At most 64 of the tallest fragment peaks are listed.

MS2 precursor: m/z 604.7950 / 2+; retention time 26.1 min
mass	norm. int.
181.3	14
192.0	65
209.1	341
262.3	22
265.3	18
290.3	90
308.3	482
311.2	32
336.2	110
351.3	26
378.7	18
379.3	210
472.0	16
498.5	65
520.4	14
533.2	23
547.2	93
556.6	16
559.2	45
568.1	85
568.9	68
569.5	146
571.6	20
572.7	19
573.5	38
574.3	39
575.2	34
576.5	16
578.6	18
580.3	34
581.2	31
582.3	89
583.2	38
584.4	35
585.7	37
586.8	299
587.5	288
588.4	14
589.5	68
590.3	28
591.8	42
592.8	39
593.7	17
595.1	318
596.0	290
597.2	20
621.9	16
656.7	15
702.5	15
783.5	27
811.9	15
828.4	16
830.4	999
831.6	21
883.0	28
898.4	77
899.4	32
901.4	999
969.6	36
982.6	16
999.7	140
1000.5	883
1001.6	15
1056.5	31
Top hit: AHVAPC(cam)FDASK(+6)
Confidence in the match: 99%
Modified residues: carbamidomethylation on C6 and a heavy SILAC label on K11
Elemental formula: C46[13C]6H79N15O16S
Intensity explained: 61%
Bond coverage: 7 of 10
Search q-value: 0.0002
Organism: Mus musculus
Precursor neutral mass: 1207.575 Da
Peak identities: 209.1 -> b2 | 290.3 -> b3-H2O | 308.3 -> b3 | 311.2 -> y3 | 351.3 -> a4 | 379.3 -> b4 | 569.5 -> y10++ | 783.5 -> b7 | 830.4 -> y7 | 898.4 -> b8 | 899.4 -> b8 isotope | 901.4 -> y8 | 1000.5 -> y9 | 1001.6 -> y9 isotope | 1056.5 -> b10

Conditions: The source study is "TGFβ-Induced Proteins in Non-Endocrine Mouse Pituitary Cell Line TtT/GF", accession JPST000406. The sample was obtained from Mus musculus. Sample conditions: strain: TtT/GF; material: cultured cells; silac mix: vehicle (light) and SB431542 TGFβ receptor I inhibitor (heavy); fraction: fraction 23. Peptides were generated by digestion with trypsin. These spectra were measured on LTQ Orbitrap. MS2 resolution: low (0.5 m/z tolerance).